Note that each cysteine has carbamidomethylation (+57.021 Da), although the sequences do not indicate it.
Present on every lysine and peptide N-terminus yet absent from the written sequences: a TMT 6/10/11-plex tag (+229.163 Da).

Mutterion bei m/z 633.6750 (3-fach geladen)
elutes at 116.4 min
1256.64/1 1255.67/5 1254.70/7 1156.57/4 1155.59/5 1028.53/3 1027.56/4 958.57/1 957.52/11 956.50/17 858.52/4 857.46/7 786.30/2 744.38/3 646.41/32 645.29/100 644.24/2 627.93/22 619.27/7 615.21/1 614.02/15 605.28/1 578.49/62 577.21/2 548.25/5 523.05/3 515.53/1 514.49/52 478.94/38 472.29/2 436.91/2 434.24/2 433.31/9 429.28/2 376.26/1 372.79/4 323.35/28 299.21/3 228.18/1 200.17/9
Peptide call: MYFDAVAQVPDGK
Confidence in the match: almost certain, 99%
Not ruled out: none
Mods: only the fixed ones
Molecular formula: C81[13C]8H137N17[15N]2O24S
Theoretical neutral mass: 1898.0014 Da
Share of listed intensity explained: 85%
Bonds covered: 8 of 12
From protein: Eukaryotic translation initiation factor 3 subunit D (PAPYR_12532, A0ABQ8U1R2)
Taxon: Paratrimastix pyriformis
Precursor neutral mass: 1898.003 Da
Residues whose order the peaks leave open: M1-A5
Identified fragments:
| m/z | ion |
|---|---|
| 376.26 | y1 |
| 433.31 | y2 |
| 548.25 | y3 |
| 645.29 | y4 |
| 323.35 | y4^2 |
| 744.38 | y5 |
| 372.79 | y5^2 |
| 436.91 | y6^2 |
| 857.46 | b5 |
| 429.28 | b5^2 |
| 956.50 | b6 |
| 478.94 | b6^2 |
| 1027.56 | b7 |
| 514.49 | b7^2 |
| 1155.59 | b8 |
| 578.49 | b8^2 |
| 1254.70 | b9 |
| 434.24 | y2 M+1 |
| 646.41 | y4 M+1 |
| 858.52 | b5 M+1 |
| 957.52 | b6 M+1 |
| 1028.53 | b7 M+1 |
| 1156.57 | b8 M+1 |
| 1255.67 | b9 M+1 |

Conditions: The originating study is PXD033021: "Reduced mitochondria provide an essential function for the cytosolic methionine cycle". The biological material was derived from Paratrimastix pyriformis. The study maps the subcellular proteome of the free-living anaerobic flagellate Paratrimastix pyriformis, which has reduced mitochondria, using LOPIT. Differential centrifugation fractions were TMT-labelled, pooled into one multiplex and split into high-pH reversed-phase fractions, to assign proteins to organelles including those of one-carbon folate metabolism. Sample conditions: material: cells; tmt channels: differential centrifugation subcellular fractions (LOPIT). The proteins underwent trypsin digestion. Tandem mass spectra were obtained on Orbitrap Fusion by means of CID fragmentation. Low-resolution MS/MS; allow 0.5 m/z on fragment masses.